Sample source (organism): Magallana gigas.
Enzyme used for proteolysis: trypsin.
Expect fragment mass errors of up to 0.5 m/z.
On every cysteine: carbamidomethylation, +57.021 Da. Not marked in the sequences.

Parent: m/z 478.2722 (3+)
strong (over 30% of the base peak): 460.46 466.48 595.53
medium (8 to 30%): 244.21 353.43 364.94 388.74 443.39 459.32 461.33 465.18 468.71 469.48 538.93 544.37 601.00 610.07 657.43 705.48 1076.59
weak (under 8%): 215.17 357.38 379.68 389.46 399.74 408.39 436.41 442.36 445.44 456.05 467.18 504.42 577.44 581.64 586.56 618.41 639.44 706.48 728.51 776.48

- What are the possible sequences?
  LTTLDLASNFIPK
Estimated confidence: very high

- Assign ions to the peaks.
  * 215.17 = b2
* 244.21 = y2
* 353.43 = y6 2+
* 357.38 = y3
* 364.94 = b7 2+
* 388.74 = y7 2+
* 408.39 = b8 2+
* 436.41 = y8-H2O 2+
* 445.44 = y8 2+
* 465.18 = b9 2+
* 504.42 = y4
* 538.93 = b10 2+
* 544.37 = b5
* 586.56 = b11-H2O 2+
* 595.53 = b11 2+
* 601.00 = y11-H2O 2+
* 610.07 = y11 2+
* 618.41 = y5
* 639.44 = b6-H2O
* 657.43 = b6
* 705.48 = y6
* 706.48 = y6 isotope
* 728.51 = b7
* 776.48 = y7
* 1076.59 = b10